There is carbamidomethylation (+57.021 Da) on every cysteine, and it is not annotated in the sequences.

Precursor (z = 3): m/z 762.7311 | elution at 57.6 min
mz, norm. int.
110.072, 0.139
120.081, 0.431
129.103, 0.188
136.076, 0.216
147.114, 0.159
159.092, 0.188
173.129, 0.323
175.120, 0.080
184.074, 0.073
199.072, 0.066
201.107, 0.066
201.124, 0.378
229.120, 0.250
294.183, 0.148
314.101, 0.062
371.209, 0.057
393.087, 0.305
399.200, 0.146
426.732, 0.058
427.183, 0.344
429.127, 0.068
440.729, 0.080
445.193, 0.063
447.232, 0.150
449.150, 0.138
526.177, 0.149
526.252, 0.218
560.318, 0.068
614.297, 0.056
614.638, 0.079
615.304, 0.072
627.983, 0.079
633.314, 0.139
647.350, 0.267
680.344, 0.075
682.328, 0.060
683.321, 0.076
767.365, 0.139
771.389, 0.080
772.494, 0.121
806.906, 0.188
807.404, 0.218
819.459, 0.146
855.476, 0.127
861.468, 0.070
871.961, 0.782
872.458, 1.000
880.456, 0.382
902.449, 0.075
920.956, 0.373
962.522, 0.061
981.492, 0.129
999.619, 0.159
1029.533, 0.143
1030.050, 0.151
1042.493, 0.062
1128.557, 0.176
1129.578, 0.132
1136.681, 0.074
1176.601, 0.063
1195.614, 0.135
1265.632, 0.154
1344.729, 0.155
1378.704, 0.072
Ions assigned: y(1) +R (175.120), y(4) +SAN (447.232), y(5) +L (560.318), y(6) +S (647.350), y(9) +TTL (962.522), y(13) (1344.729), y(17)^2+ (871.961), y(20)^2+ +ESV (1029.533), b(2) +DL (229.120), b(4) +ES (445.193), b(4)-18 (427.183), b(5)-18 (526.252), a(2) (201.124), internal VPP (294.183), imm(F) (120.081), y(17)^2+ isotope (872.458)
Best hit: DLESVPPGFPAN[Deamidated]VTTLSLSANR (confidence 0.95)
Modified residues: deamidation on N12 | Precursor error: +7.7 ppm | Backbone bonds with an ion: 9 of 21 | Source protein: Immunoglobulin superfamily containing leucine-rich repeat protein (ISLR, O14498) | Position in protein: 40-61 | Neutral mass: 2285.171 Da

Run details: Species sampled: Homo sapiens. Digestion protease: trypsin. Ion dissociation was performed by HCD.